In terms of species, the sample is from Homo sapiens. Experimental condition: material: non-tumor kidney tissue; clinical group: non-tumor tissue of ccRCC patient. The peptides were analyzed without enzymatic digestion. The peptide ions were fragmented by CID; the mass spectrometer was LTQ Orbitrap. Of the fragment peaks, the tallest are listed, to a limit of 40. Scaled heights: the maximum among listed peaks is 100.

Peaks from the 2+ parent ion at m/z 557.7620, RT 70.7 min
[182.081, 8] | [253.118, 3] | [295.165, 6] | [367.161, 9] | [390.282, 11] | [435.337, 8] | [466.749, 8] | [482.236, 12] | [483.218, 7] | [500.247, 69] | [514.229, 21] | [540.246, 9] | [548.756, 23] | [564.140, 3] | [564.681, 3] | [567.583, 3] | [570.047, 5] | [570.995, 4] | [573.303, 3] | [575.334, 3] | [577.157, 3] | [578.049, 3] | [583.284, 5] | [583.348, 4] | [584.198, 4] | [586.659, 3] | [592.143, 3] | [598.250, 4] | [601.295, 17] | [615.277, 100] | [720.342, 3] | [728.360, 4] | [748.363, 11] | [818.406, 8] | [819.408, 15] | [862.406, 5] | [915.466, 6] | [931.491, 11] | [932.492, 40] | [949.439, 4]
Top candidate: GQNSLTFNSF
Confidence: almost certain
Mods: none
Molecular formula: C49H71N13O17
Intensity explained: 63%
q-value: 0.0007
Organism: Homo sapiens
Fragment ions:
[182.081, 8] = ? | [253.118, 3] = y2 | [295.165, 6] = ? | [367.161, 9] = y3 | [390.282, 11] = ? | [435.337, 8] = ? | [466.749, 8] = ? | [482.236, 12] = b5-H2O | [483.218, 7] = b5-NH3 | [500.247, 69] = b5 | [514.229, 21] = y4 | [540.246, 9] = ? | [548.756, 23] = precursor-H2O^2 | [564.140, 3] = ? | [564.681, 3] = ? | [567.583, 3] = ? | [570.047, 5] = ? | [570.995, 4] = ? | [573.303, 3] = a6 | [575.334, 3] = ? | [577.157, 3] = ? | [578.049, 3] = ? | [583.284, 5] = b6-H2O | [583.348, 4] = ? | [584.198, 4] = ? | [586.659, 3] = ? | [592.143, 3] = ? | [598.250, 4] = y5-NH3 | [601.295, 17] = b6 | [615.277, 100] = y5 | [720.342, 3] = ? | [728.360, 4] = y6 | [748.363, 11] = b7 | [818.406, 8] = ? | [819.408, 15] = ? | [862.406, 5] = b8 | [915.466, 6] = ? | [931.491, 11] = ? | [932.492, 40] = ? | [949.439, 4] = b9